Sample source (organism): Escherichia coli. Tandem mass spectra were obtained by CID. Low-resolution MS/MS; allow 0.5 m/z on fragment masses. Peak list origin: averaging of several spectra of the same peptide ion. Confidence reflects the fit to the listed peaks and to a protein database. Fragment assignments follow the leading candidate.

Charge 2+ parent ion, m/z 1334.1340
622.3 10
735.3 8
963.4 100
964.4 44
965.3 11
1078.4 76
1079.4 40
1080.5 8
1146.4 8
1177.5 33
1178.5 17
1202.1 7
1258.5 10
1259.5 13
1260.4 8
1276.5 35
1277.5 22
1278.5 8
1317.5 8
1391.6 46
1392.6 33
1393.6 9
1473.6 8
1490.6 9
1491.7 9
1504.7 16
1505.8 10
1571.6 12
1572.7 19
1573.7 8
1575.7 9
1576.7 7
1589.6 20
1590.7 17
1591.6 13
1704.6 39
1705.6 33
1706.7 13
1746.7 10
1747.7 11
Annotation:
y5 622.3
y6 735.3
y8 963.4
y8 iso1 964.4
y9 1078.4
y9 iso1 1079.4
b11-NH3 1146.4
y10 1177.5
y10 iso1 1178.5
y22(2+) 1202.1
b12-H2O 1258.5
b12-NH3 or y11-NH3 1259.5
b12 or y11 1276.5
y12 1391.6
y12 iso1 1392.6
b14-NH3 1473.6
b14 1490.6
b14 iso1 1491.7
y13 1504.7
y13 iso1 1505.8
b15-H2O 1571.6
b15-NH3 1572.7
b15-NH3 iso1 1573.7
y14 1575.7
y14 iso1 1576.7
b15 1589.6
b15 iso1 1590.7
b16 1704.6
b16 iso1 1705.6
y16 1746.7
y16 iso1 1747.7
Ranked matches:
- YTQGVDEQGNAIDVVDPMLAEFQK [good, 90%]
Molecular formula: C116H179N29O41S
Calculated mass: 2666.2534 Da
Backbone bonds with an ion: 10 of 23
From protein: D-mannonate oxidoreductase (uxuB, P39160)
Location: 409-432
Taxon: Escherichia coli
Order taken from the database: Y1-T2, Q3-Q8, G9-N10, D13-V14, P17-M18, A20-K24